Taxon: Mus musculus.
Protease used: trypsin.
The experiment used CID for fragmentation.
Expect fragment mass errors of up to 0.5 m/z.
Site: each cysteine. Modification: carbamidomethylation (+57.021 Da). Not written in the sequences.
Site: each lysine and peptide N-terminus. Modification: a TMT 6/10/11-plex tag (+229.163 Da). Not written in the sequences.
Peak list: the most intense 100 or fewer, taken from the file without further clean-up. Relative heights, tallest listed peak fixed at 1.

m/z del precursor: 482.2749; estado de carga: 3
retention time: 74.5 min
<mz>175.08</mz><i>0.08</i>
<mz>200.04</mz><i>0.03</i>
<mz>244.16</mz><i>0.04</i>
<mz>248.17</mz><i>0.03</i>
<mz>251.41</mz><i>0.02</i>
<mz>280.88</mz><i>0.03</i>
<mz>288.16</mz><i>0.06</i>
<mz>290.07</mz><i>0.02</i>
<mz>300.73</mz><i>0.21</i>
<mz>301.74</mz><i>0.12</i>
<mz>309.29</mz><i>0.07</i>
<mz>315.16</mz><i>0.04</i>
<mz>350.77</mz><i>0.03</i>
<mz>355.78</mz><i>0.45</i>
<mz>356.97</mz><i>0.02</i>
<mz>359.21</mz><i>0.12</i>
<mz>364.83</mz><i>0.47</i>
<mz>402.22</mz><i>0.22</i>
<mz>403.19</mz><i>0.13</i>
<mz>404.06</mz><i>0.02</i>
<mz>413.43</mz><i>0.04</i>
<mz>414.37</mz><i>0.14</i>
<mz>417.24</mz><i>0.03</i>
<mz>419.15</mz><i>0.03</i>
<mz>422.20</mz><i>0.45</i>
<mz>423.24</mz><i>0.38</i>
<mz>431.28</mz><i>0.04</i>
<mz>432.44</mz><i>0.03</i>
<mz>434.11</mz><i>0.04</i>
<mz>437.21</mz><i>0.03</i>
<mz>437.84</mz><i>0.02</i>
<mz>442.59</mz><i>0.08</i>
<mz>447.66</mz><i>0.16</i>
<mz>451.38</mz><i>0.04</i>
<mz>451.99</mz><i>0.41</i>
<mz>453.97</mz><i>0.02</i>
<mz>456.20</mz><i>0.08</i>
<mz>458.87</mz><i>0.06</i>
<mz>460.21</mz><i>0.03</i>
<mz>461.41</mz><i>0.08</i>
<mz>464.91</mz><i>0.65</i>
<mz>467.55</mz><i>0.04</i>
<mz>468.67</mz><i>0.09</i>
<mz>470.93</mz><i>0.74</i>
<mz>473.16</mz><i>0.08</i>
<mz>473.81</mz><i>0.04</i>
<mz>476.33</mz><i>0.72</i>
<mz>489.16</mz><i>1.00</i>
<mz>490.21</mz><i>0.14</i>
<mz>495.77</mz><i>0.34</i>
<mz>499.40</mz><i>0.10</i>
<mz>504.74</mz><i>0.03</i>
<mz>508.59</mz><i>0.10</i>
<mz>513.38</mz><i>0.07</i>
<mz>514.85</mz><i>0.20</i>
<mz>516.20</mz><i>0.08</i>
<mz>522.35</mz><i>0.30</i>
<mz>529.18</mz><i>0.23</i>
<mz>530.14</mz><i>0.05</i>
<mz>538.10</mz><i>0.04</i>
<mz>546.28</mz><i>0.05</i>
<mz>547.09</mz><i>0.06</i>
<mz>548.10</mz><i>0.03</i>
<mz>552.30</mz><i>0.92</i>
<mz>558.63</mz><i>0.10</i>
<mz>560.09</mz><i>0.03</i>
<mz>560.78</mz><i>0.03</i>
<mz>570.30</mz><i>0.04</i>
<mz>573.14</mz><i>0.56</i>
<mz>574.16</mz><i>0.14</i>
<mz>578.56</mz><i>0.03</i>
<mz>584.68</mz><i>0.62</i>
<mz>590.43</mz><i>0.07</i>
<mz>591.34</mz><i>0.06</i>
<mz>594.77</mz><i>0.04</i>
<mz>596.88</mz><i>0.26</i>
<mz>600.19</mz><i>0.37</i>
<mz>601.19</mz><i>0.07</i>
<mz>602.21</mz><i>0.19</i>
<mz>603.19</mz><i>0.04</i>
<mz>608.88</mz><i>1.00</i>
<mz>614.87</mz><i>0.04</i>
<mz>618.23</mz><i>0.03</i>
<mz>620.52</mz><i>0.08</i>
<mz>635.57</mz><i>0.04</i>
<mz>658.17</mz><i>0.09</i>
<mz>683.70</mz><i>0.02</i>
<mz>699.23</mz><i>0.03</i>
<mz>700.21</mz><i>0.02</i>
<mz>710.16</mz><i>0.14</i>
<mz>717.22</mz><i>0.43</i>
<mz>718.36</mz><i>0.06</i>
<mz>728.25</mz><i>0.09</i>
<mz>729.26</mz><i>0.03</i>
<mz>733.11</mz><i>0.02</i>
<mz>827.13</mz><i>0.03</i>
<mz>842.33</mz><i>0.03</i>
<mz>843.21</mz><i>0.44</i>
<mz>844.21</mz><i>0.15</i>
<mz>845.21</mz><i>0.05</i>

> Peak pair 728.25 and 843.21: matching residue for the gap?
A difference of 114.96 is observed; it matches aspartate (D), residue mass 115.03.

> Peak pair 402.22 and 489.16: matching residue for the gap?
The interval measures 86.94 and matches serine (S), residue mass 87.03.

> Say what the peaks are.
| m/z | ion |
|---|---|
| 288.16 | y2 +LR |
| 402.22 | y3 +N |
| 489.16 | y4 +S |
| 602.21 | y5 +L |
| 717.22 | y6 +D |
| 359.21 | y6(2+) |
| 529.18 | b2 +WI |
| 600.19 | b3 +A |
| 300.73 | b3(2+) |
| 728.25 | b4 +Q |
| 843.21 | b5 +D |
| 422.20 | b5(2+) |
| 522.35 | b7(2+) +LS |
| 476.33 | parent-H2O(3+) |
| 490.21 | y4 iso1 |
| 530.14 | b2 iso1 |
| 601.19 | b3 iso1 |
| 603.19 | y5 iso1 |
| 718.36 | y6 iso1 |
| 729.26 | b4 iso1 |
| 844.21 | b5 iso1 |

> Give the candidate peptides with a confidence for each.
WIAQDLSNLR
Certainty: 99%
Other candidates: none found

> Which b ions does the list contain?
b2, b3, b4, b5 and b7.

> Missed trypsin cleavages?
Missed cleavages: none.

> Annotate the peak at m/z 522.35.
The ion b7(2+) accounts for m/z 522.35: the first 7 residues (WIAQDLS), charge 2+.